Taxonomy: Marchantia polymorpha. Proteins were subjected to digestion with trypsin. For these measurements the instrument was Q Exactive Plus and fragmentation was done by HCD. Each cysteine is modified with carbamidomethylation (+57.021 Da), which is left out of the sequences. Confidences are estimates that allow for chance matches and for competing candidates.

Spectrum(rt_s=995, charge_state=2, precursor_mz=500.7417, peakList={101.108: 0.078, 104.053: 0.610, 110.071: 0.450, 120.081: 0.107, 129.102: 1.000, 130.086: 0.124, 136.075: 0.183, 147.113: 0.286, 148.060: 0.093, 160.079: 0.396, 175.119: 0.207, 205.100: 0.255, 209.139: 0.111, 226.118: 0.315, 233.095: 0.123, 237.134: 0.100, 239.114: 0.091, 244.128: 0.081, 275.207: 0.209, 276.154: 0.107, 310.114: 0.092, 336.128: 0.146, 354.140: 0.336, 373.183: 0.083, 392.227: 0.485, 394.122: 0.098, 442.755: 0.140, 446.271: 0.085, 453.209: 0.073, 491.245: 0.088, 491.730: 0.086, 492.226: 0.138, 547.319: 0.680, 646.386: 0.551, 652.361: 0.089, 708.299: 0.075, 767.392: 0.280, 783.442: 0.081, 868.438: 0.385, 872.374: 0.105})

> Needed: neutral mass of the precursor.
999.469 Da [(m/z − 1.00728) × 2].

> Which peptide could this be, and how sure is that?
{"KDGYFNKE": "85%", "MTDDYVKK via the M+1 peak": "10%"}
Different peptides fit this precursor.

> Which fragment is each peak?
- 101.108: a1
- 120.081: F immonium
- 136.075: Y immonium
- 148.060: y1
- 226.118: b2-H2O
- 244.128: b2
- 276.154: y2
- 491.730: p-H2O^2+
- 492.226: p-NH3^2+
- 708.299: b6-NH3
- 872.374: y7
Likely also present: DTHVTTAVR, charge 2, m/z 500.27; its peaks: y1 175.119, b3 354.140, y4 446.271, b4 453.209, y5 547.319, y6 646.386, y7 783.442